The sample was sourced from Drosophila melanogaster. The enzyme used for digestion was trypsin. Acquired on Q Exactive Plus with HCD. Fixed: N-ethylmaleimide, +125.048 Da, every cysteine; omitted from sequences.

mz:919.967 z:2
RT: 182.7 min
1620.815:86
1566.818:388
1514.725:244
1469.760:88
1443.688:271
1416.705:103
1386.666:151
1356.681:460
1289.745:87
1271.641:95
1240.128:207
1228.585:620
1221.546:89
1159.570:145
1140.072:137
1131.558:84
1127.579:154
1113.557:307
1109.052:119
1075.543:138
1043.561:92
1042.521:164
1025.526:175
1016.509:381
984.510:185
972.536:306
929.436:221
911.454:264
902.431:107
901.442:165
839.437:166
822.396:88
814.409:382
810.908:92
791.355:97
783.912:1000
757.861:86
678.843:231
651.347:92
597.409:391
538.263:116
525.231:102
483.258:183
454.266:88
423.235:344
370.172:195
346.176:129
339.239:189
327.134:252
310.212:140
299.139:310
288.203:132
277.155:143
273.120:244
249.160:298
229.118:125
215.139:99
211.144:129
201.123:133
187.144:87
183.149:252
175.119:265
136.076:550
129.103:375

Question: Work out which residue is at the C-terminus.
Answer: Residue: arginine (R).

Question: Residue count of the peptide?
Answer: 16 residues in total.

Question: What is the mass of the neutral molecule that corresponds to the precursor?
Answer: A neutral mass of 1837.919 Da follows from (m/z − 1.00728) × 2.

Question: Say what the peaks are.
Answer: {"y1": 175.119, "y3": 423.235, "y4": 538.263, "y5": 651.347, "y6": 814.409, "y7": 929.436, "y8": 1042.521, "y9": 1113.557, "y10": 1228.585, "y11": 1356.681, "y11^2+": 678.843, "y12": 1469.760, "y13": 1566.818, "y13^2+": 783.912, "b3": 273.120, "b4": 370.172, "b5": 483.258, "b10": 1025.526, "b13": 1416.705, "precursor-NH3^2+": 911.454, "PI-CO internal": 183.149, "LD-CO internal": 201.123, "PI internal": 211.144, "LD internal": 229.118, "YI-CO internal": 249.160, "YI internal": 277.155, "PIK internal": 339.239, "PIKD internal": 454.266, "immonium Y": 136.076}

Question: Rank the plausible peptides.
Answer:
1) SGQPIKDALDYIDFTR: 99%

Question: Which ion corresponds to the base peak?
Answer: The ion y13^2+ accounts for m/z 783.912: the last 13 residues (PIKDALDYIDFTR), charge 2+.